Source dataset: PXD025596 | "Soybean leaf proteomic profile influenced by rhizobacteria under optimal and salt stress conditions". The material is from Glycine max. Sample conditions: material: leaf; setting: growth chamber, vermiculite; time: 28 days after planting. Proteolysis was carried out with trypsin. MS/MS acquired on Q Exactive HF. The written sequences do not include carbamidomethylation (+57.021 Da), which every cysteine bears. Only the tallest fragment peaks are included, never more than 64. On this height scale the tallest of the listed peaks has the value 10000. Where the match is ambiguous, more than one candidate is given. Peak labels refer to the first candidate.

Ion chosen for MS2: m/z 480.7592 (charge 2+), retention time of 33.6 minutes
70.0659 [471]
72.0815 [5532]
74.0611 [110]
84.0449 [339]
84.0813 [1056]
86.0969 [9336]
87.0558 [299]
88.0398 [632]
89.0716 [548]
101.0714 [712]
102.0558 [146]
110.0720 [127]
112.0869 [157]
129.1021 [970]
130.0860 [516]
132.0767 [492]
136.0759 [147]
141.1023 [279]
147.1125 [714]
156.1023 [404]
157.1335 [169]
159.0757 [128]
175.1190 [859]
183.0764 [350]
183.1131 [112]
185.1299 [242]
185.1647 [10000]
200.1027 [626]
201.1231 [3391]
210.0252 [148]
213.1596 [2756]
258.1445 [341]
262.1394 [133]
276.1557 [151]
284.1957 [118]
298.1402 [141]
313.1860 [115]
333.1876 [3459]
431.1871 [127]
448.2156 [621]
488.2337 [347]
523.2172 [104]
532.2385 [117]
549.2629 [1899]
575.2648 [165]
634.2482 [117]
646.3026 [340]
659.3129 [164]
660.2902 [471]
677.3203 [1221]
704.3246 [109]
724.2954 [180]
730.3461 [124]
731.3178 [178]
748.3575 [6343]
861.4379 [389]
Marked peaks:
175.1190,y1 +R
333.1876,y3 +GT
448.2156,y4 +D
549.2629,y5 +T
677.3203,y6 +Q
748.3575,y7 +A
861.4379,y8 +I
213.1596,b2 +VI
284.1957,b3 +A
431.1871,y4-17
532.2385,y5-17
659.3129,y6-18
660.2902,y6-17
730.3461,y7-18
185.1647,a2
157.1335,internal-IA-28
159.0757,internal-GT
185.1299,internal-IA
200.1027,internal-AQ
313.1860,internal-IAQ
72.0815,imm V
74.0611,imm T
84.0449,imm Q-17
86.0969,imm L/I
88.0398,imm D
101.0714,imm Q
112.0869,imm R-17
Best candidate: VIAQTDGTR
P(correct): 0.99
Monoisotopic mass: 959.5036 Da; Intensity explained: 79%; Residues the ladder does not order: G7-T8